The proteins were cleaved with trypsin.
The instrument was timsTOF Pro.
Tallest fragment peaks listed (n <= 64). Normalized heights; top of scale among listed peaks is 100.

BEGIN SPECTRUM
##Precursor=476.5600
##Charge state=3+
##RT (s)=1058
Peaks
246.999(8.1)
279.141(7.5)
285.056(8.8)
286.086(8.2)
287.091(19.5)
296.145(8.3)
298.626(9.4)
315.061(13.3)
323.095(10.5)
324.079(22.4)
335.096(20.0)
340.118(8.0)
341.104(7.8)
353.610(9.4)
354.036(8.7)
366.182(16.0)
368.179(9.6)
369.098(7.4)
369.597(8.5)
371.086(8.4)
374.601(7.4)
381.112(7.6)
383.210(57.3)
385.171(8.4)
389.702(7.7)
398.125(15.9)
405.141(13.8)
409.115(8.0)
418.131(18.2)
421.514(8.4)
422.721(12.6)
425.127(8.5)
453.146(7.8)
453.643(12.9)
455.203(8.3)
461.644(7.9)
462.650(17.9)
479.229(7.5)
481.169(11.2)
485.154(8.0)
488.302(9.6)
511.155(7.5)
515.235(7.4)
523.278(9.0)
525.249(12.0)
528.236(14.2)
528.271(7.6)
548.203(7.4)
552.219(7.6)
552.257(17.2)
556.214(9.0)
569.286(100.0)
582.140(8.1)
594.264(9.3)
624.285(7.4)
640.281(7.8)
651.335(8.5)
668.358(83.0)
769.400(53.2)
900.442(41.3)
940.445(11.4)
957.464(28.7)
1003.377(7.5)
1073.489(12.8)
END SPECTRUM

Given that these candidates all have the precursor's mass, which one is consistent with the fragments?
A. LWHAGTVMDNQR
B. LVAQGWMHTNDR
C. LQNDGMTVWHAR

Candidate C.

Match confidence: almost certain, 99%
Identified fragments: 366.182 is y3-NH3, 383.210 is y3, 405.141 is int. DGMT, 479.229 is y8^2, 528.236 is b5, 552.257 is y4-NH3, 569.286 is y4, 651.335 is y5-NH3, 668.358 is y5, 769.400 is y6, 900.442 is y7, 940.445 is y8-NH3, 957.464 is y8